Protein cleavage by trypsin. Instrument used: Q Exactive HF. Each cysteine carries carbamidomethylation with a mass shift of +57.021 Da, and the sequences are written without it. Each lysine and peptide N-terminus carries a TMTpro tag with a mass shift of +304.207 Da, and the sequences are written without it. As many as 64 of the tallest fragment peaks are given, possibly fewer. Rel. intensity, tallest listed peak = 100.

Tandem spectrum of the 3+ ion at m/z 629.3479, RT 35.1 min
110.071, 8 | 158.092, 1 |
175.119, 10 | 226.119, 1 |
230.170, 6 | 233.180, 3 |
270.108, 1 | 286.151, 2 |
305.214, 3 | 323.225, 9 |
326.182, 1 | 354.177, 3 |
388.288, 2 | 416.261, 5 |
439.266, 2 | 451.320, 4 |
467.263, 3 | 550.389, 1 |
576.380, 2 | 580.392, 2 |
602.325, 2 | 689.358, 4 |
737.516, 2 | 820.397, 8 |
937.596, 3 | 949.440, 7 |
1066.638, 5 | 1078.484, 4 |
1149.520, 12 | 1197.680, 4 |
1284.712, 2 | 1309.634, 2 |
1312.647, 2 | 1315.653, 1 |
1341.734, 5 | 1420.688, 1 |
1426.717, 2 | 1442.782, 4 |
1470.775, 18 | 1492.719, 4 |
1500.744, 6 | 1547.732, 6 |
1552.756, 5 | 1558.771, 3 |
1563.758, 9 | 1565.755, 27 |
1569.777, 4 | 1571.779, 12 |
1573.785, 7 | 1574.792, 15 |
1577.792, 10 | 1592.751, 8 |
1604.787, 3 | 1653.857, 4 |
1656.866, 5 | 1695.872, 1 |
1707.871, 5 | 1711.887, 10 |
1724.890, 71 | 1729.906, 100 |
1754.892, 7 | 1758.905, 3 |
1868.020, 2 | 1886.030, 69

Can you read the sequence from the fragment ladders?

Precursor m/z 629.3479 at 3+ works out to 1885.022 Da neutral mass.

Beginning at water plus a proton (19.018), read the y ions from the C-terminus:
y1 175.119: +156.101 = R
y3 416.261: +241.142 = maybe L/I + Q; order not shown
y 602.325: +186.064 = maybe W, or A + D, or E + G; order not shown
y 689.358: +87.033 = S
y 820.397: +131.039 = M
y 949.440: +129.043 = E
y 1078.484: +129.044 = E
y 1149.520: +71.036 = A
The gap from the last y ion to the whole peptide (MH+) is 736.51, which corresponds to K(+304.21) with the terminal +304.21

b series, read from the N-terminus, starting from a proton (1.007):
b1 737.516: +736.509 = K(+304.21) with the terminal +304.21
b3 937.596: +200.080 = maybe A + E; order not shown
b4 1066.638: +129.042 = E
b5 1197.680: +131.042 = M
b6 1284.712: +87.032 = S
b7 1341.734: +57.022 = G
b8 1470.775: +129.041 = E
Delta (MH+ - H2O - last b): 397.24 = a gap that this step does not resolve

Together the steps give KAEEMSGE[gap 241.142]R, with each open stretch written as its mass.

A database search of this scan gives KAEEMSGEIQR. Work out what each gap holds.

- IQ: calculated 241.143, observed 241.142
Peptide mass: 1885.022 Da (calculated).

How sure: near certain
Fragment assignments: 1886.030: p | 1470.775: b8 | 1149.520: y10 | 175.119: y1 | 820.397: y7 | 949.440: y8 | 1341.734: b7 | 416.261: y3 | 1066.638: b4 | 1442.782: a8 | 1078.484: y9 | 689.358: y6 | 1197.680: b5 | 305.214: intact tag | 937.596: b3 | 737.516: b1 | 602.325: y5 | 286.151: y2-NH3 | 1284.712: b6 | 158.092: y1-NH3